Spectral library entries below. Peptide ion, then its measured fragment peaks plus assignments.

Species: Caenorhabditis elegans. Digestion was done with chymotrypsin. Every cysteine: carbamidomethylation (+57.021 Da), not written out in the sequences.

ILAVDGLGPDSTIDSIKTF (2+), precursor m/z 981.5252
171.113	10% "internal AV"
185.129	10% "internal LA"
199.181	58% "a2"
213.087	7% "internal PD"
227.176	100% "b2"
239.176	8%
267.135	8% "y2"
270.109	13% "internal GPD"
272.125	10% "internal VDG"
284.197	12% "internal LAV"
286.141	26% "internal AVD"
298.140	8%
298.213	60% "b3"
300.120	11% "internal PDS"
343.162	12% "internal AVDG"
357.178	14%
366.276	8%
383.157	8%
395.230	28% "y3"
399.225	18% "internal LAVD"
411.225	7%
428.252	9%
440.179	8%
456.247	12%
470.263	17%
535.253	7%
541.337	7% "a6"
569.332	7% "b6"
595.347	7% "y5"
629.280	16% "internal PDSTID"
686.302	13%
698.301	8%
710.374	11% "y6"
868.408	7%
1011.539	10% "y9"
1115.560	8%
1223.621	17% "y11"
1280.640	30% "y12"
1450.746	10% "y14"
1565.773	9% "y15"
Certainty: high, 99%

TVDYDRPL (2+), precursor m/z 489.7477
101.071	5%
120.081	1%
128.107	4%
129.102	4%
136.076	3% "imm(Y)"
155.118	2%
165.055	1%
173.129	100% "a2"
182.081	3%
187.108	1% "internal VD-CO"
201.124	12% "b2"
215.103	1% "internal VD"
229.155	12% "y2"
230.114	2%
251.103	7% "internal DY-CO"
255.109	3%
272.136	1% "internal DR"
279.098	3% "internal DY"
283.129	1%
316.150	3% "b3"
368.229	3% "y3-NH3"
385.256	14% "y3"
394.125	2% "internal DYD"
418.173	1%
435.199	5% "internal YDR"
500.283	7% "y4"
522.231	3%
533.199	2%
550.226	12% "internal DYDR"
550.263	1%
597.384	2%
625.378	2%
663.346	28% "y5"
665.289	7%
668.420	2%
696.414	3%
760.363	2% "y6-H2O"
769.467	1%
778.372	75% "y6"
877.441	3% "y7"
Certainty: high, 99%